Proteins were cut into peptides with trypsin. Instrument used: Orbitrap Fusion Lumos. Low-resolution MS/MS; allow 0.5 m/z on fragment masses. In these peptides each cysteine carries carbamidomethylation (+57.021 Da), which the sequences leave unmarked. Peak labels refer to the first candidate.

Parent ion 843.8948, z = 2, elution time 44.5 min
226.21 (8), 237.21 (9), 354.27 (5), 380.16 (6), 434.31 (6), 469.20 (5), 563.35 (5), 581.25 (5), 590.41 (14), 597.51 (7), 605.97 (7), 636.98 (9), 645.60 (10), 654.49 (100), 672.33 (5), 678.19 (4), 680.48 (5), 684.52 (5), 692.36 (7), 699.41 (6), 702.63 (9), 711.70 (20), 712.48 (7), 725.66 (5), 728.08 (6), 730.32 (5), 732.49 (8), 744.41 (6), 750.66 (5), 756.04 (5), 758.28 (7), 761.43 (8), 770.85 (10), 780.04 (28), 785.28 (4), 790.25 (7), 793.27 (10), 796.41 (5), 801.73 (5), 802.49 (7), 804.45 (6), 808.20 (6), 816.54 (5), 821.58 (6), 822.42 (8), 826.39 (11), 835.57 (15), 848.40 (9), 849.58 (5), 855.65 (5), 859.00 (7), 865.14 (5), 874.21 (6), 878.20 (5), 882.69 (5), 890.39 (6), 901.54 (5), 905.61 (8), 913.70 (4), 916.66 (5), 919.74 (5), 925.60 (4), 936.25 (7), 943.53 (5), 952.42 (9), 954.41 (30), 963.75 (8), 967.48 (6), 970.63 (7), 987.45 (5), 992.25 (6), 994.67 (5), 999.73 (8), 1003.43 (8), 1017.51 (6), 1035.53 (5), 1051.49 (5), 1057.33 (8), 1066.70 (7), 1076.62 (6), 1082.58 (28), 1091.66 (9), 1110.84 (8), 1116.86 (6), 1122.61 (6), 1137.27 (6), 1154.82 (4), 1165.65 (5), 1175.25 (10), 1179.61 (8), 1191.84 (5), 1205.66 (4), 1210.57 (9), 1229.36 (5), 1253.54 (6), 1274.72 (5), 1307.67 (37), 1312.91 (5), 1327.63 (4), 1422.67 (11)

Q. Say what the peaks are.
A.
mz,ion
434.31,y3
563.35,y4
692.36,y5
954.41,y7
1082.58,y8
1210.57,y9
1307.67,y10
654.49,y10++
1422.67,y11
711.70,y11++
793.27,y12++
380.16,b3
848.40,b7
1253.54,b10
770.85,b12++
822.42,y6-NH3
237.21,a2
967.48,a8
849.58,b7 iso1

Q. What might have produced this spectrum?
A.
1) TYDPQKDFEEMRK, high, 99%

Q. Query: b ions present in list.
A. b3, b7, b10 and b12.